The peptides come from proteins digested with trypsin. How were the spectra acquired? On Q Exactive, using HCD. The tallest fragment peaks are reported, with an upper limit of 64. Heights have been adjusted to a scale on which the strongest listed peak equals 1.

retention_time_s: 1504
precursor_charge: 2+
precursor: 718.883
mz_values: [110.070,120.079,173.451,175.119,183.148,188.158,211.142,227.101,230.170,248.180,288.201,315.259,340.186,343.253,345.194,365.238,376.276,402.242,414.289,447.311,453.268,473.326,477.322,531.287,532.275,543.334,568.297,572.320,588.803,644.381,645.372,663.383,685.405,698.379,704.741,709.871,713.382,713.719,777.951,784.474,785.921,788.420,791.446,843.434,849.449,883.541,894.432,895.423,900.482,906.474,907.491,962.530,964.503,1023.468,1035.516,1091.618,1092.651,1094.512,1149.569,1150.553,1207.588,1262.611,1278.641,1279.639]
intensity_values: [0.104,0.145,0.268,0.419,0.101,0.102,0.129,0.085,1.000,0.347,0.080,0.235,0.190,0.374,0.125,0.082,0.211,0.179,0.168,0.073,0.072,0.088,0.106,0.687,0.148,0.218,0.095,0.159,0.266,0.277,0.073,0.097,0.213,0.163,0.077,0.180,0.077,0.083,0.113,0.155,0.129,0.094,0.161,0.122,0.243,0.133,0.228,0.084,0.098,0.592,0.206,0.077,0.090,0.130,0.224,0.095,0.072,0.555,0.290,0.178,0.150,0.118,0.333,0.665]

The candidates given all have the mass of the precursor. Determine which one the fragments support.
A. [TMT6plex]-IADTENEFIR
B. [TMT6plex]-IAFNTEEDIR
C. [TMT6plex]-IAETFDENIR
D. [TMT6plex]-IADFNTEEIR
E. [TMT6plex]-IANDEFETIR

Answer C: [TMT6plex]-IAETFDENIR. Ion types: b and y; matched: 7 for A, 8 for B, 15 for C, 7 for D and 7 for E.

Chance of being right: 0.99
Peak labels:
- y1, 175.119
- y2, 288.201
- y3, 402.242
- y4, 531.287
- y7, 894.432
- y8, 1023.468
- y9, 1094.512
- b1, 343.253
- b2, 414.289
- b3, 543.334
- b4, 644.381
- b5, 791.446
- b6, 906.474
- b7, 1035.516
- b8, 1149.569
- a1, 315.259
- precursor-H2O++, 709.871
- Imm-F, 120.079
- intact tag, 230.170